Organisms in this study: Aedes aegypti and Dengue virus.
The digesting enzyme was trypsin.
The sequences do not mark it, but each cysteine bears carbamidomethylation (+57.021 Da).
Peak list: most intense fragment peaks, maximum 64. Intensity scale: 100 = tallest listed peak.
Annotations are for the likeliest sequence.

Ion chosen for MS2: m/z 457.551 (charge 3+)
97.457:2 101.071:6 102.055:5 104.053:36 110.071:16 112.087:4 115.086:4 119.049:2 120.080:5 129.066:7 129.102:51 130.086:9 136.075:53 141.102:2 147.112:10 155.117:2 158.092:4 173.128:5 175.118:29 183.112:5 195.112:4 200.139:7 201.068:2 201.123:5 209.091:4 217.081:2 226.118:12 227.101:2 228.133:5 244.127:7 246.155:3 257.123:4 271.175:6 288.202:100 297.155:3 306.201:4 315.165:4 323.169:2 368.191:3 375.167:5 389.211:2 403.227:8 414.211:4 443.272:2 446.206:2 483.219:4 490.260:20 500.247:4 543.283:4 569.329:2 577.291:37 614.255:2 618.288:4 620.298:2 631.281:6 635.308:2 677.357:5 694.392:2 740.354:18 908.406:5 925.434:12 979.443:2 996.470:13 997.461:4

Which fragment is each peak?
175.118 y(1) +R; 288.202 y(2) +L; 403.227 y(3) +D; 490.260 y(4) +S; 577.291 y(5) +S; 740.354 y(6) +Y; 925.434 y(8) +GQ; 996.470 y(9) +A; 620.298 y(11)^2+ +DK; 375.167 b(3) +MDK; 446.206 b(4) +A; 631.281 b(6) +GQ; 158.092 y(1)-17; 271.175 y(2)-17; 908.406 y(8)-17; 979.443 y(9)-17; 614.255 b(6)-17; 129.066 int(AG); 200.139 int(KA); 244.127 int(DK); 257.123 int(AGQ); 315.165 int(DKA); 101.071 immonium Q; 104.053 immonium M; 112.087 immonium R-17; 136.075 immonium Y

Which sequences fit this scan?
{"MDKAGQYSSDLR": "near certain, 99%"}

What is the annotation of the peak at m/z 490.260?
m/z: 490.260 | Ion: y(4) | Description: the last 4 residues (SDLR), charge 1+

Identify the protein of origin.
Complement C3 (C3, Q2UVX4, Bos taurus), residues 678 to 689.

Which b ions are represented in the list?
b3, b4 and b6.

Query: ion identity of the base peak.
That's y(2) at m/z 288.202, in other words the last 2 residues (LR), charge 1+.